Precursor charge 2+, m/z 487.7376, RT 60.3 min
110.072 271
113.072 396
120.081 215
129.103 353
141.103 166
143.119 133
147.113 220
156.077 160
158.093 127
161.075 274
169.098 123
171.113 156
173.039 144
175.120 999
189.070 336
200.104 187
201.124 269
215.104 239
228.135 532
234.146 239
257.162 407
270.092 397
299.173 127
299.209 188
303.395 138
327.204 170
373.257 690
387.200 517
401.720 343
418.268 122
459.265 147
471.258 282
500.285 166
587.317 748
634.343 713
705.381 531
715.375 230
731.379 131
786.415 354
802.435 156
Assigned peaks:
- 175.120: y1 +R
- 387.200: y3 +PD
- 500.285: y4 +I
- 587.317: y5 +S
- 715.375: y6 +Q
- 786.415: y7 +A
- 189.070: b2 +GM
- 158.093: y1-17
- 161.075: a2
Best candidate: GMAQSIPDR
Assignment confidence: probable, 90%
Alternative assignments: -
Modifications: none
Elemental formula: C39H67N13O14S
Monoisotopic mass: 973.4651 Da
Error: -4.6 ppm
Intensity explained: 31%
Cleavages seen: 6 of 8
Source protein: Sphingosine-1-phosphate lyase (Sply, Q9V7Y2)
Position in protein: 516-524
Species: Drosophila melanogaster
Precursor neutral mass: 973.461 Da
Cleavage: one end was not made by the enzyme
Residues the ladder does not order: G1-M2, P7-D8

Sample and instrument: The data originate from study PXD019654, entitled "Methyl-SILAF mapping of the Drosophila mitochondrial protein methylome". Sampled organism(s): Drosophila melanogaster. Peptides were produced with trypsin as the protease. MS/MS fragmentation: HCD.